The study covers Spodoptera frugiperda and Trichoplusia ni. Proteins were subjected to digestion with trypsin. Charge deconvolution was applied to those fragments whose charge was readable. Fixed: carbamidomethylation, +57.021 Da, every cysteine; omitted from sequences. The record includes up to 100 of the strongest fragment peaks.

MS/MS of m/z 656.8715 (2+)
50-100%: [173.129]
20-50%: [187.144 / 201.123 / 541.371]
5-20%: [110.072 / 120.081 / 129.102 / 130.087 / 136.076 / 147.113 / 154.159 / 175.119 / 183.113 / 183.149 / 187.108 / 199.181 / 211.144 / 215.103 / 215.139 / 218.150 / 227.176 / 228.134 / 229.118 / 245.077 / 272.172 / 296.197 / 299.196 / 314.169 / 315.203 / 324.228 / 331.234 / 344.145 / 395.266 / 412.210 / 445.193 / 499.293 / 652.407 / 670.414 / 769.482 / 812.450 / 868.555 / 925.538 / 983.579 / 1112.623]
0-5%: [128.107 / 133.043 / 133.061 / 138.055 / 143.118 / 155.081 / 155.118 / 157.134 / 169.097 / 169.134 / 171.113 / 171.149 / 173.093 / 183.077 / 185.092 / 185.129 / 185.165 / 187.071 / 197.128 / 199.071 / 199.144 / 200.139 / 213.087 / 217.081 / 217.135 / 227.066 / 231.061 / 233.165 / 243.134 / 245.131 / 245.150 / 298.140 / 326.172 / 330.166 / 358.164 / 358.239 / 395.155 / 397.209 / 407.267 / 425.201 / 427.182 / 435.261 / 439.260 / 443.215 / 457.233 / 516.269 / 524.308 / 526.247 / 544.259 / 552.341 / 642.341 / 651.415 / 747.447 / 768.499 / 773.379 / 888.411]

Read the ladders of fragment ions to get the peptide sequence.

The neutral mass is 1311.728 Da for the 2+ precursor at m/z 656.8715.

y series, C-terminal end first, starting from the mass of water plus a proton (19.018):
y1 147.113: +128.095 = K
y2 218.150: +71.037 = A
y3 331.234: +113.084 = L/I
y5 541.371: +210.137 = perhaps L/I + P (order unknown)
y6 670.414: +129.043 = a gap consistent with E
y7 769.482: +99.068 = V
y8 868.555: +99.073 = V
y9 983.579: +115.024 = D
y10 1112.623: +129.044 = E
What remains between the final y ion and the whole peptide (MH+)? 200.11 = perhaps L/I + S, or T + V (order unknown)

For the b series, read from the N-terminus and start from a proton (1.007):
b2 201.123: +200.116 = perhaps L/I + S, or T + V (order unknown)
b3 330.166: +129.043 = E
b4 445.193: +115.027 = D
b5 544.259: +99.066 = V

So far the sequence reads <gap 200.116>EDVV<gap 129.043><gap 210.137>LAK, with masses in place of the unread parts. L is written for L/I.

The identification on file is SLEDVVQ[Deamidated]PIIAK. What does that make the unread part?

200.116 Da is SL, whose residues add up to 200.116.
129.043 Da is Q[Deamidated], whose residues add up to 129.043.
210.137 Da is PI, whose residues add up to 210.137.
The peptide's calculated mass is 1311.729 Da.

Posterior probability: 0.99
Fragment annotation: 129.102 [y1-H2O], 130.087 [y1-NH3], 147.113 [y1], 157.134 [int IA-CO], 171.149 [int VV-CO], 173.129 [a2], 183.113 [b2-H2O], 183.149 [int PI-CO], 185.129 [int IA], 187.108 [int DV-CO], 199.144 [int VV], 199.181 [int II-CO], 200.139 [y2-H2O], 201.123 [b2], 211.144 [int PI], 215.103 [int DV], 215.139 [int LE-CO], 217.081 [int ED-CO], 218.150 [y2], 227.066 [int ED-H2O], 227.176 [int II], 229.118 [int VQ[Deamidated]], 243.134 [int LE], 245.077 [int ED], 314.169 [int DVV], 324.228 [int PII], 326.172 [int VQ[Deamidated]P], 330.166 [b3], 331.234 [y3], 344.145 [int EDV], 358.164 [int LED], 395.266 [int PIIA], 427.182 [b4-H2O], 443.215 [int EDVV], 445.193 [b4], 457.233 [int LEDV], 516.269 [a5], 526.247 [b5-H2O], 541.371 [y5], 544.259 [b5], 670.414 [y6], 769.482 [y7], 868.555 [y8], 983.579 [y9], 1112.623 [y10]